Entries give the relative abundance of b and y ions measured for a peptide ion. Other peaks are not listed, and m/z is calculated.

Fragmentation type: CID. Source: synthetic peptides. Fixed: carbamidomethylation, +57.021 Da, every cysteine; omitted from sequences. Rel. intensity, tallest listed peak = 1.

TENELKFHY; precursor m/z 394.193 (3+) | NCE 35
707.388 0.03 y5
594.303 0.03 y4
587.267 0.01 b5
540.261 0.61 y8^2
500.248 0.20 b8^2
475.740 1.00 y7^2
474.183 0.12 b4
466.208 0.08 y3
418.719 0.02 y6^2
358.185 0.01 b6^2
354.197 0.61 y5^2
345.140 0.02 b3
319.140 0.02 y2
297.655 0.02 y4^2
231.098 0.18 b2
182.081 0.14 y1

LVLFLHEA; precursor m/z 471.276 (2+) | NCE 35
828.461 0.01 y7
729.393 1.00 y6
723.455 0.02 b6
616.309 0.23 y5
586.396 0.02 b5
426.753 0.04 b7^2
365.200 0.08 y6^2
356.156 0.05 y3
326.244 0.12 b3
213.160 0.36 b2

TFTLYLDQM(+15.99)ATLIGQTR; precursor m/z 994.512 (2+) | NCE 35
1813.904 0.04 b16
1712.856 0.06 b15
1584.798 0.05 b14
1527.776 0.58 b13
1525.768 0.12 y13
1414.692 0.20 b12
1362.705 0.26 y12
1301.608 0.13 b11
1249.620 0.36 y11
1200.561 0.14 b10
1134.594 0.16 y10
1129.523 0.10 b9
1006.535 0.11 y9
982.488 0.05 b8
943.988 0.03 y16^2
870.453 0.07 y15^2
859.500 0.50 y8
854.429 0.06 b7
819.930 0.06 y14^2
788.462 0.27 y7
763.388 0.05 y13^2
739.403 0.04 b6
687.415 0.35 y6
626.318 0.05 b5
574.331 0.64 y5
463.255 0.02 b4
461.247 1.00 y4
404.225 0.05 y3
350.171 0.01 b3

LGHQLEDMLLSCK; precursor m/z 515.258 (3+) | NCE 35
1037.508 0.08 b9
924.424 0.21 b8
866.411 0.05 y7
793.384 0.10 b7
751.384 0.04 y6
715.842 0.02 y12^2
699.331 0.02 b12^2
678.357 0.10 b6
620.344 0.31 y5
619.316 0.04 b11^2
575.800 0.26 b10^2
549.314 0.03 b5
519.258 0.06 b9^2
507.260 1.00 y4
498.230 0.02 y8^2
462.716 0.24 b8^2
436.230 0.02 b4
433.709 0.04 y7^2
397.196 0.12 b7^2
394.175 0.51 y3
376.196 0.07 y6^2
339.682 0.05 b6^2
310.675 0.11 y5^2
308.172 0.02 b3
307.143 0.03 y2
254.133 0.04 y4^2
218.619 0.03 b4^2
171.113 0.01 b2

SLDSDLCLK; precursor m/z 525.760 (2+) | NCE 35
904.408 0.07 b8
850.398 1.00 y7
791.324 0.03 b7
735.371 0.19 y6
648.339 0.08 y5
631.293 0.04 b6
533.312 0.06 y4
518.209 0.06 b5
482.244 0.06 y8^2
425.702 0.04 y7^2
420.228 0.08 y3
403.182 0.04 b4
368.189 0.04 y6^2
316.150 0.10 b3
267.159 0.02 y4^2
260.197 0.03 y2
201.123 0.21 b2

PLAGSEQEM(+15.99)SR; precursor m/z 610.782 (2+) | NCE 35
1123.505 0.06 y10
1046.446 0.04 b10
1010.421 1.00 y9
959.414 0.04 b9
939.384 0.58 y8
882.362 0.17 y7
812.378 0.06 b8
795.330 0.20 y6
683.336 0.06 b7
666.288 0.25 y5
562.256 0.22 y10^2
555.277 0.11 b6
538.229 0.24 y4
505.714 0.23 y9^2
470.195 0.06 y8^2
441.685 0.04 y7^2
426.235 0.07 b5
409.186 0.10 y3
398.169 0.02 y6^2
339.203 0.06 b4
282.181 0.17 b3
262.151 0.02 y2
211.144 0.22 b2

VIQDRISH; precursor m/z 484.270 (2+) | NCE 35
868.464 0.02 y7
812.462 0.61 b7
755.379 1.00 y6
725.430 0.26 b6
627.321 0.31 y5
612.346 0.07 b5
512.294 0.25 y4
456.245 0.16 b4
434.735 0.45 y7^2
406.735 0.02 b7^2
378.193 0.57 y6^2
363.219 0.01 b6^2
356.193 0.06 y3
341.218 0.06 b3
243.109 0.14 y2
213.160 0.16 b2
156.077 0.24 y1

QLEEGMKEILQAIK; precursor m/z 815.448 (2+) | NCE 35
1501.829 0.03 y13
1483.782 0.19 b13
1388.745 0.34 y12
1370.698 0.24 b12
1299.661 0.12 b11
1259.703 0.53 y11
1171.603 0.19 b10
1130.660 1.00 y10
1073.639 0.22 y9
1058.519 0.24 b9
945.435 0.09 b8
942.598 0.60 y8
751.418 0.55 y13^2
742.395 0.31 b13^2
694.876 0.88 y12^2
688.297 0.29 b6
685.461 1.00 y6
650.334 0.10 b11^2
630.355 0.69 y11^2
586.305 0.10 b10^2
572.377 0.62 y5
565.834 0.53 y10^2
557.257 0.16 b5
537.323 0.10 y9^2
529.763 0.05 b9^2
500.235 0.17 b4
473.221 0.07 b8^2
459.293 0.33 y4
408.700 0.03 b7^2
407.755 0.05 y7^2
371.193 0.22 b3
331.234 0.29 y3
260.197 0.19 y2
242.150 0.12 b2

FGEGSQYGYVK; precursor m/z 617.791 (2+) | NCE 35
1088.468 0.26 b10
1087.505 0.19 y10
1030.484 0.25 y9
989.400 0.13 b9
901.441 1.00 y8
844.420 0.37 y7
826.337 0.06 b8
769.315 0.10 b7
757.388 0.33 y6
629.329 0.53 y5
606.252 0.10 b6
515.746 0.21 y9^2
478.193 0.07 b5
466.266 0.61 y4
451.224 0.02 y8^2
422.714 0.03 y7^2
409.245 0.15 y3
391.161 0.11 b4
379.198 0.01 y6^2
334.140 0.24 b3
246.181 0.22 y2
205.097 0.23 b2